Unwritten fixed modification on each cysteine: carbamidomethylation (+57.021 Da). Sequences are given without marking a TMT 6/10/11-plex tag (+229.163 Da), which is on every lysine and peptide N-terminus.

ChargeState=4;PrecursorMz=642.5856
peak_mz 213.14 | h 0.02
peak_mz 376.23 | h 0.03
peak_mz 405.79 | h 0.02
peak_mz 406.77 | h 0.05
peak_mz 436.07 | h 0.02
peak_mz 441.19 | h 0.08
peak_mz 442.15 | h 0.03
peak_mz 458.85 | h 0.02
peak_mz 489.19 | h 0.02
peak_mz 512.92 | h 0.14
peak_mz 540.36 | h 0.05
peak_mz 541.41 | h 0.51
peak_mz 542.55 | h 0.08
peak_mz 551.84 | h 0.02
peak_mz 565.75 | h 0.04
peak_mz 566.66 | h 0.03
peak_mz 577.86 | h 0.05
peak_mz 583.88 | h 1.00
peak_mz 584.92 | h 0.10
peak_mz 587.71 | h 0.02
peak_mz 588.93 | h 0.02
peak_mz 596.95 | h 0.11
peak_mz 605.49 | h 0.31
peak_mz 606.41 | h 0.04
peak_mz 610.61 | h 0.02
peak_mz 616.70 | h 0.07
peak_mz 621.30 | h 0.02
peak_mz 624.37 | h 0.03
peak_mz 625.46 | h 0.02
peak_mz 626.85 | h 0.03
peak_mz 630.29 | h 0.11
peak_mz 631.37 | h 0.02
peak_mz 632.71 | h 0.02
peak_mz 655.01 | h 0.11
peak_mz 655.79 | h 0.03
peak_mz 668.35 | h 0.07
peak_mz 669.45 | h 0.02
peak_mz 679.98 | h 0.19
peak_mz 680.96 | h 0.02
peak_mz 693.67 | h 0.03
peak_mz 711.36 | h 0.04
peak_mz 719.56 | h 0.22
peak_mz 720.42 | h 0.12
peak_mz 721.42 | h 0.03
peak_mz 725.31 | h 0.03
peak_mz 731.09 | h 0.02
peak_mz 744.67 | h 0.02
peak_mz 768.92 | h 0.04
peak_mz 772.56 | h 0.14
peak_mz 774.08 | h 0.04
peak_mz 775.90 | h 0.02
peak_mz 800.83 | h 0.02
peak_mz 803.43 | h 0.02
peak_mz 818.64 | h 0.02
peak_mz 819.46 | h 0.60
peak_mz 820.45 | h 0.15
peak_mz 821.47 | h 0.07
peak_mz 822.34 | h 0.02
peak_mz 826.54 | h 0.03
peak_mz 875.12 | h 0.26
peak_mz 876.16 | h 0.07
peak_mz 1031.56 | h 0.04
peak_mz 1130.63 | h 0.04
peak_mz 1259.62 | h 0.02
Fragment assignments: 376.23 (y1 +K), 406.77 (y4++ +WHL), 512.92 (y6++ +PD), 541.41 (y7++ +G), 655.01 (y9++ +VQ), 719.56 (y10++ +E), 768.92 (y11++ +V), 826.54 (y12++ +D), 875.12 (y13++ +P), 583.88 (y13+++), 819.46 (b5), 1031.56 (b7 +PD), 1130.63 (b8 +V), 1259.62 (b9 +E), 630.29 (b9++), 679.98 (b10++ +V), 772.56 (b12++ +QG), 605.49 (b3 or y8++), 820.45 (b5 isotope)
Proposed peptides:
  M(ox)DIDVPDVEVQGPDWHLK [99%]
Modifications: oxidation on M1
Formula: C109[13C]8H181N25[15N]2O35S
Explained intensity: 70%
Bond coverage: 10 of 17
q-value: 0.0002
Organism: Homo sapiens
Measured neutral mass: 2566.313 Da

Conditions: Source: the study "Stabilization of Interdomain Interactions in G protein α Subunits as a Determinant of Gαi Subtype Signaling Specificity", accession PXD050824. Material from Homo sapiens was analysed. Protein cleavage by trypsin. Spectra were acquired by CID fragmentation; the instrument was Orbitrap Fusion. The fragment scans are low resolution (about ±0.5 m/z).